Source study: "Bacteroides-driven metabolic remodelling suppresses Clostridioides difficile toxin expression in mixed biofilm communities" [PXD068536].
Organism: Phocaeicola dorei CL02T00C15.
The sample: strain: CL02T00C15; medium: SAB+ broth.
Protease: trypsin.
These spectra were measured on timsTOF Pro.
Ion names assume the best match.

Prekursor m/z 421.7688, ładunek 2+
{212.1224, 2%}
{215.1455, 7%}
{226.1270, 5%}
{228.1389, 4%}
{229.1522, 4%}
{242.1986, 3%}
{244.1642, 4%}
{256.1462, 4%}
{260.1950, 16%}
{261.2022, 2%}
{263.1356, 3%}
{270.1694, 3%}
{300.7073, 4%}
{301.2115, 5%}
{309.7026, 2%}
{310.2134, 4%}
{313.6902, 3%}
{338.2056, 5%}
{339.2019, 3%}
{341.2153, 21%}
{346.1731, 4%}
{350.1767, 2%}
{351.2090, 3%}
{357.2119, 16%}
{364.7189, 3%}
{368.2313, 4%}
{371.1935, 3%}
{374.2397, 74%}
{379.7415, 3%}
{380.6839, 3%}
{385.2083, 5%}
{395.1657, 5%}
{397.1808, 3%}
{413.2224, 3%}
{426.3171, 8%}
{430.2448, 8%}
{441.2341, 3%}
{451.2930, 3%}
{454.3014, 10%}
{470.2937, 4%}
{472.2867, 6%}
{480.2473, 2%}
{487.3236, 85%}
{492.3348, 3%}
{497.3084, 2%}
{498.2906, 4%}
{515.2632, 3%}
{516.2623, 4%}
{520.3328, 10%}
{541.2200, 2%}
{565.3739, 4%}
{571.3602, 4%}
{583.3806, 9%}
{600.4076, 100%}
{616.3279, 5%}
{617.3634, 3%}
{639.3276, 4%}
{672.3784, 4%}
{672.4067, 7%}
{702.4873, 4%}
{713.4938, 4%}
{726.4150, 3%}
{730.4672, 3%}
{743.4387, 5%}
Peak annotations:
260.1950  y2 +LK
374.2397  y3 +N
487.3236  y4 +I
244.1642  y4(2+)
600.4076  y5 +L
300.7073  y5(2+)
713.4938  y6 +I
357.2119  y3-NH3
470.2937  y4-NH3
583.3806  y5-NH3
338.2056  b3-H2O
451.2930  b4-H2O
341.2153  int LIN
454.3014  int ILIN
Peptide call: EILINLK (prob. 98%)
PTMs: none; Chemical formula: C39H71N9O11; Matched intensity: 64%; Backbone bonds with an ion: 5 of 6; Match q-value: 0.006; Measured neutral mass: 841.523 Da